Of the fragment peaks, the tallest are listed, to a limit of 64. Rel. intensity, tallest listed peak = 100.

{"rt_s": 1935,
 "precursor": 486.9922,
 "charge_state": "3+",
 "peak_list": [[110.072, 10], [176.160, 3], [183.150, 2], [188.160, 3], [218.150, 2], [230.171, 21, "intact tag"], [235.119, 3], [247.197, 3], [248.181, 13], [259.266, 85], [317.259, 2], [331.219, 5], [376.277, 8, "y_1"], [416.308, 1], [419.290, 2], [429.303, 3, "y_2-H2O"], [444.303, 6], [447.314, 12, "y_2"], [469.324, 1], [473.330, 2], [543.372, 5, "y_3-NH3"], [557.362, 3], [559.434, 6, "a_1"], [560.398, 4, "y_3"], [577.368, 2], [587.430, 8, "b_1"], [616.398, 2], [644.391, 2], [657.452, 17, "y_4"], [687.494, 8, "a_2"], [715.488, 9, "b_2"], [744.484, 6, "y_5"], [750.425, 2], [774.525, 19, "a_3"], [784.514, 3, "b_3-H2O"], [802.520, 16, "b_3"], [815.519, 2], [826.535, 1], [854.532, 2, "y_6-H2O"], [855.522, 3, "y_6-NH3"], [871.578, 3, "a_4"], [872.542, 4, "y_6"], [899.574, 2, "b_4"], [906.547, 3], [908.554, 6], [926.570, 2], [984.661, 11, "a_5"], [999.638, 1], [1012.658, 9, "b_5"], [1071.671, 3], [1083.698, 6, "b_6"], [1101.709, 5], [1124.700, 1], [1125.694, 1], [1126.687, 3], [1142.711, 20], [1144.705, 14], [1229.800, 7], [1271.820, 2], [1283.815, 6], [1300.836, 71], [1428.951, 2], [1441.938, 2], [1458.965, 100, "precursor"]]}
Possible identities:
1. (+229.16)-K(+229.16)QSPIAK(+229.16) 99%
Elemental formula: C58[13C]12H122N13[15N]3O16 | Precursor mass error: +0.6 ppm | Explained intensity: 48% | Bond coverage: 6 of 6 | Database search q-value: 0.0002 | Source protein: Stage V sporulation protein D (spoVD, Q03524) | Location: 452-458 | Organism: Bacillus subtilis | Precursor neutral mass: 1457.955 Da

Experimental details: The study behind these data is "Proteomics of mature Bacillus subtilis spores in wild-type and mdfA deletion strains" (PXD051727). Biological source: Bacillus subtilis PY79. Experimental condition: strain: PY79; material: mature spores; extract: high pH reversed-phase peptide fraction; fraction: 7. The digest was prepared with trypsin. Mass spectrometer used: Orbitrap Fusion.